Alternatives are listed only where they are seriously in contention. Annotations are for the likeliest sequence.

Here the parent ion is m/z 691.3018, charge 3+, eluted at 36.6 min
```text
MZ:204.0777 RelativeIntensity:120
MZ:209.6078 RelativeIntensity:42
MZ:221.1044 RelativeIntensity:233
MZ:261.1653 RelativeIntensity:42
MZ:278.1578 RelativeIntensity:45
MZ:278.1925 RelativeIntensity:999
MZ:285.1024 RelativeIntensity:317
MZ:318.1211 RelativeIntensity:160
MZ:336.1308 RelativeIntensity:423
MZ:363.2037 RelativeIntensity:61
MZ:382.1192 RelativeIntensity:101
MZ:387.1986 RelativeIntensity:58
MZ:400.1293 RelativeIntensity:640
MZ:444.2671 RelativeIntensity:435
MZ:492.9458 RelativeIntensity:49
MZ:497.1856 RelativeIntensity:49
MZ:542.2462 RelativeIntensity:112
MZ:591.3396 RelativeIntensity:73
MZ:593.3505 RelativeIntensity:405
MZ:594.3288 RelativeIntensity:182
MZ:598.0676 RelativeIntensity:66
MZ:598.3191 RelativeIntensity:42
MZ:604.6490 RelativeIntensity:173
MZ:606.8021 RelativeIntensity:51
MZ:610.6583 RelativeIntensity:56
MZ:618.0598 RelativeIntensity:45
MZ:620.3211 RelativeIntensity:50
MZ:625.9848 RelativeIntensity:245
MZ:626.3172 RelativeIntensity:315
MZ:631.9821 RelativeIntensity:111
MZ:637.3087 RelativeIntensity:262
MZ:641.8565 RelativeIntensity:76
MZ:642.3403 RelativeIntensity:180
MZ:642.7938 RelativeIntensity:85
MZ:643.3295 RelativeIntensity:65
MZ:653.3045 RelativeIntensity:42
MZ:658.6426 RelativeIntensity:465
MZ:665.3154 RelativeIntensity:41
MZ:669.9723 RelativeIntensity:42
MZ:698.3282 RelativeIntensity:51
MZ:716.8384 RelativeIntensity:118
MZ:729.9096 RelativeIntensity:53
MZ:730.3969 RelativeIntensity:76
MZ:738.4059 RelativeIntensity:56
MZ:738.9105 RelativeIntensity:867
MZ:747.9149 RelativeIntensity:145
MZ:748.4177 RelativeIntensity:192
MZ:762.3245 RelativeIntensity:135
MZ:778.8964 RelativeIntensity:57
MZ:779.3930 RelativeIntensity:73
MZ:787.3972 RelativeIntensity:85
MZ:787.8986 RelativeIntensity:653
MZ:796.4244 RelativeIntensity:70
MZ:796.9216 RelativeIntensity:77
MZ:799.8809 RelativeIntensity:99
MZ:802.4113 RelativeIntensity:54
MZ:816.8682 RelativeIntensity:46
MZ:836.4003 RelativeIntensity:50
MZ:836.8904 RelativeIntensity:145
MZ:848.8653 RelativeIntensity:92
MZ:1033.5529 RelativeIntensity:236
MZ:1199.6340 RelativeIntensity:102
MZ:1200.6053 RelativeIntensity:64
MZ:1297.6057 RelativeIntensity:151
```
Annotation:
221.1044  b2-CH4SO
261.1653  y2-NH3
278.1578  DR[Label:13C(6)] internal
278.1925  y2
285.1024  b2
336.1308  b3-CH4SO
363.2037  PPPA internal
382.1192  b3-H2O
387.1986  y6-H3PO4++
400.1293  b3
444.2671  y4-H3PO4
497.1856  b4
542.2462  y4
606.8021  y10-H3PO4++
658.6426  prec-H3PO4+++
669.9723  prec-CH4SO+++
698.3282  b7-CH4SO
716.8384  b13-H3PO4++
762.3245  b7
787.8986  y14-H3PO4++
836.8904  y14++
848.8653  b15-H3PO4++
Peptide: HM[Oxidation]DPPPAPVQDR[Label:13C(6)]S[Phospho]PS[Phospho]PR[Label:13C(6)] [high, 90%]
Mods: oxidation on M2, a heavy SILAC label on R12, phosphorylation on S13, phosphorylation on S15 and a heavy SILAC label on R17
Chemical formula: C68[13C]12H128N26O32P2S
Share of listed intensity explained: 49%
Cleavages seen: 6 of 16
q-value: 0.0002
Protein match: Microtubule-associated protein 1B (MAP1B, P46821)
Location: 2197-2213
Organism: Homo sapiens
Precursor neutral mass: 2070.884 Da

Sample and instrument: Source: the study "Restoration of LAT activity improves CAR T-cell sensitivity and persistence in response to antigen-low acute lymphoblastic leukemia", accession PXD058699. The sample was obtained from Homo sapiens. Experimental condition: strain: Jurkat (CD22BBz CAR clone) co-incubated with NALM6; material: cells; time: 15 min co-incubation; extract: phosphopeptides (TiO2 and Fe-NTA enrichment); fraction: high pH fraction 11. Digestion enzyme: trypsin. The instrument in this experiment was Q Exactive HF-X; ions were fragmented by HCD.